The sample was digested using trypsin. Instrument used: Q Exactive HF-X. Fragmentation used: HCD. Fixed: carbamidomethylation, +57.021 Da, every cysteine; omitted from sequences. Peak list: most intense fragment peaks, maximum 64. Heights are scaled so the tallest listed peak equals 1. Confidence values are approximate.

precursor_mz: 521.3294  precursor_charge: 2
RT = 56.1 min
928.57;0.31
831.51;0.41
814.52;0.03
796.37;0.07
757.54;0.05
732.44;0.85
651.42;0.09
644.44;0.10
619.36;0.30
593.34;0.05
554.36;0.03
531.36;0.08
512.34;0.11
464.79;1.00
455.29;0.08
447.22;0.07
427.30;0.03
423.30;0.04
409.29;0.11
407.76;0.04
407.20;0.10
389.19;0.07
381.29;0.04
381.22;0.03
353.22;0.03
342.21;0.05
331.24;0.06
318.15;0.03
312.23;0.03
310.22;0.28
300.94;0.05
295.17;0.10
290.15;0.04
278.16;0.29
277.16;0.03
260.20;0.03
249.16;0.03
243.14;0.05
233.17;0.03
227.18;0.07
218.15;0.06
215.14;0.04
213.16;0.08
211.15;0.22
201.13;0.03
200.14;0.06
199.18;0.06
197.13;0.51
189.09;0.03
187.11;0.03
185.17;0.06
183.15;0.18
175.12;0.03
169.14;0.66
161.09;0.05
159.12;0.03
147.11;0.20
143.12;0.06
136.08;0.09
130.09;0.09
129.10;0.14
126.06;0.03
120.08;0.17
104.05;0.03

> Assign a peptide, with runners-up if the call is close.
IPVLVIEMK (prob. 99%)

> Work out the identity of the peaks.
m/z 464.79: y8++
m/z 732.44: y6
m/z 169.14: int(PV-CO)
m/z 197.13: int(PV)
m/z 831.51: y7
m/z 928.57: y8
m/z 619.36: y5
m/z 278.16: y2
m/z 310.22: b3
m/z 211.15: b2
m/z 147.11: y1
m/z 183.15: a2
m/z 129.10: y1-H2O
m/z 409.29: int(PVLV)
m/z 407.20: y3
m/z 651.42: int(PVLVIE)
m/z 130.09: y1-NH3
m/z 213.16: int(VL)
m/z 455.29: int(LVIE)
m/z 389.19: y3-H2O
m/z 185.17: int(VL-CO)
m/z 243.14: int(IE)
m/z 342.21: int(VIE)
m/z 423.30: b4
m/z 215.14: int(IE-CO)
m/z 104.05: imm(M)
m/z 312.23: int(VLV)